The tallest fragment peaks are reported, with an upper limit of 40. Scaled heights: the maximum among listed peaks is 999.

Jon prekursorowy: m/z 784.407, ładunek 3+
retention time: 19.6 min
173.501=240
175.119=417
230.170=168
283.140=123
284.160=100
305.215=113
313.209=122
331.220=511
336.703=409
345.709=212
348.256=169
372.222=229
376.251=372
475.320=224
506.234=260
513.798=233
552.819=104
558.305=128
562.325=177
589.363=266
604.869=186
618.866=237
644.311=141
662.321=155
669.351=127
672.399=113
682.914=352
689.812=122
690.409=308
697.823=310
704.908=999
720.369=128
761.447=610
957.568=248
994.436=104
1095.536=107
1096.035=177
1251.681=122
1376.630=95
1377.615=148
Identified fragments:
b5	761.447
y2	331.220
y1	175.119
b1	376.251
y12^2+	697.823
b4	690.409
b3	589.363
y8^2+	506.234
b7	957.568
b2	475.320
a1	348.256
y5	662.321
y12-NH3	1377.615
y5-H2O	644.311
internal-PGQ	283.140
y2-H2O	313.209
b4-H2O	672.399
tag ion	305.215
y8-NH3	994.436
y12-H2O	1376.630
Candidates, best first:
1. [TMTpro]-AVNTAPVPGQTPHDESDRR (prob. 99%)
Modified residues: a TMTpro tag on the N-terminus
Formula: C92[13C]7H160N30[15N]2O34
Calculated monoisotopic mass: 2350.1950 Da
Explained intensity: 51%
Bonds covered: 10 of 18
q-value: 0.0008
Source protein: Synaptotagmin-7 (Syt7, Q62747)
Species: Rattus norvegicus

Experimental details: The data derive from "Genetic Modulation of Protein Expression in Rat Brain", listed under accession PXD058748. The sample was taken from Rattus norvegicus. Sample conditions: material: whole brain. Cleavage enzyme: trypsin. Spectra were recorded on Orbitrap Fusion using HCD fragmentation.